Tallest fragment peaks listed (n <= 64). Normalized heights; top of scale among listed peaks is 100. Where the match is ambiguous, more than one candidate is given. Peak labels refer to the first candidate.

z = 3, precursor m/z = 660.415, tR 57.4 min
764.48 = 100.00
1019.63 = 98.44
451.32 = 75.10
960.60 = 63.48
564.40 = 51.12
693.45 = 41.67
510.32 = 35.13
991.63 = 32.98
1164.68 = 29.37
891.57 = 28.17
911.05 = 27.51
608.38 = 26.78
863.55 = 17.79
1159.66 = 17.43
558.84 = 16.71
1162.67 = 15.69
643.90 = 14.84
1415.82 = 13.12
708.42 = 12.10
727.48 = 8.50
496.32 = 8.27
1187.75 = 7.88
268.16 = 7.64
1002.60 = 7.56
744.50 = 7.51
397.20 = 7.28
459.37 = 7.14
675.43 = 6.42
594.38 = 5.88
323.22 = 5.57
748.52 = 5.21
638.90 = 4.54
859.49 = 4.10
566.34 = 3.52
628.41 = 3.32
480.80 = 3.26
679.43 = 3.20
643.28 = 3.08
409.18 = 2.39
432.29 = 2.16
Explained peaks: y1 +K[TMTpro] = 451.32; y2 +L = 564.40; y3 +E = 693.45; y4 +A = 764.48; y5 +V = 863.55; y6 +P = 960.60; y6 2+ = 480.80; b3 2+ +[TMTpro]-RAL = 323.22; b4 +V = 744.50; b5 +F = 891.57; b6 +Q = 1019.63; b6 2+ = 510.32; b7 2+ +P = 558.84; b8 2+ +V = 608.38; b9 2+ +A = 643.90; b10 +E = 1415.82; b10 2+ = 708.42; y3-H2O = 675.43; b3-NH3 = 628.41; b4-NH3 = 727.48; b6-NH3 = 1002.60; a6 = 991.63; int PVA = 268.16
Possible identities:
  [TMTpro]-RALVFQPVAELK[TMTpro] (99%)
PTMs: a TMTpro tag on the N-terminus and a TMTpro tag on K12
Calculated mass: 1978.2225 Da
Intensity explained: 81%
Bond coverage: 9 of 11
Source protein: ATP-dependent 6-phosphofructokinase, muscle type (PFKM, P08237)
Protein's organism: Homo sapiens

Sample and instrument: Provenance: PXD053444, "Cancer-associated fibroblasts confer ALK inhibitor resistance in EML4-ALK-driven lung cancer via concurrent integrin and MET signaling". The sample was prepared from Homo sapiens. Urea lysis, reduction/alkylation, Lys-C digestion, TMTpro 16-plex labelling, pooling, high-pH reversed-phase fractionation into 24 concatenated fractions; nanoLC C18 120-min gradient, Q Exactive HF-X, top-20 DDA. Experimental condition: run type: fraction series; extract: whole proteome (no phospho-enrichment); tmt channels: vehicle (DMSO) or ALK inhibitor (AL1), monoculture or coculture with fibroblasts, 4 replicates each; fraction: 01.